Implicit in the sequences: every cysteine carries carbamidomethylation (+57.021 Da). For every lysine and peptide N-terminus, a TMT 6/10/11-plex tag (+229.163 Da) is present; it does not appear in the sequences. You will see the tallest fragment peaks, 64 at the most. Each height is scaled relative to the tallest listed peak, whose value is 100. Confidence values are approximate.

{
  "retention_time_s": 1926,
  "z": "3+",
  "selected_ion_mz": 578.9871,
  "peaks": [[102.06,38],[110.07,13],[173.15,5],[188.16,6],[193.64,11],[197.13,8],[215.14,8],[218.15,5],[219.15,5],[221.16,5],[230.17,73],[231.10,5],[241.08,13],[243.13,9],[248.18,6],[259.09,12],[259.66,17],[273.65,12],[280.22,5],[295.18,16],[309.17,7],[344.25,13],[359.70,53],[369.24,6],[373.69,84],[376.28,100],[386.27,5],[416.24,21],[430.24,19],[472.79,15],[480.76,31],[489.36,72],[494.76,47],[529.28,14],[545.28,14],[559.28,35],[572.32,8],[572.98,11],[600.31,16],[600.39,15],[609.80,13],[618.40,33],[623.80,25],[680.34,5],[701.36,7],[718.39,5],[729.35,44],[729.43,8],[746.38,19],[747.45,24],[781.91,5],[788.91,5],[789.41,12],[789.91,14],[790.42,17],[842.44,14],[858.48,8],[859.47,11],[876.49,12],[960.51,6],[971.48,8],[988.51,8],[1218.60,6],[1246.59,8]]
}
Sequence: ACVWLEEELK
ID confidence: 99%
Mods: only the fixed ones; Formula: C73[13C]8H129N15[15N]2O22S; Calculated monoisotopic mass: 1733.9428 Da; Explained intensity: 41%; Backbone bonds with an ion: 6 of 9; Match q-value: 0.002; Protein match: ATP-binding cassette sub-family F member 2 (Abcf2, Q99LE6); Protein positions: 268-277; Cleavage: one end was not made by the enzyme; Order not fixed by the main ion series: A1-W4
Labelled peaks: 102.06 -> Imm-E, 230.17 -> tag ion, 376.28 -> y1, 430.24 -> y5-NH3^2, 489.36 -> y2, 572.98 -> precursor-H2O^3, 600.39 -> y3-H2O, 618.40 -> y3, 718.39 -> a4, 729.43 -> y4-H2O, 746.38 -> b4, 747.45 -> y4, 858.48 -> y5-H2O, 859.47 -> b5, 876.49 -> y5, 960.51 -> a6, 988.51 -> b6, 1218.60 -> a8, 1246.59 -> b8

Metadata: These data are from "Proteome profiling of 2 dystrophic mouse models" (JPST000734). Sample origin: Mus musculus. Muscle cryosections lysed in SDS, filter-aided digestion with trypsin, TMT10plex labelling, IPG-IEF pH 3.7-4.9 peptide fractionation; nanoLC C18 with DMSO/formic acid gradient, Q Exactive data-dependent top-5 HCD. The sample: strain: C57BL/6 background; material: tibialis anterior muscle; health: mixed: healthy and Duchenne muscular dystrophy models; multiplexed genotypes: wild type, mdx, mdx52 (3 mice each); fraction: IEF fraction 56. Cleaved with trypsin. The fragmentation method was HCD, and the measurements were made on Q Exactive.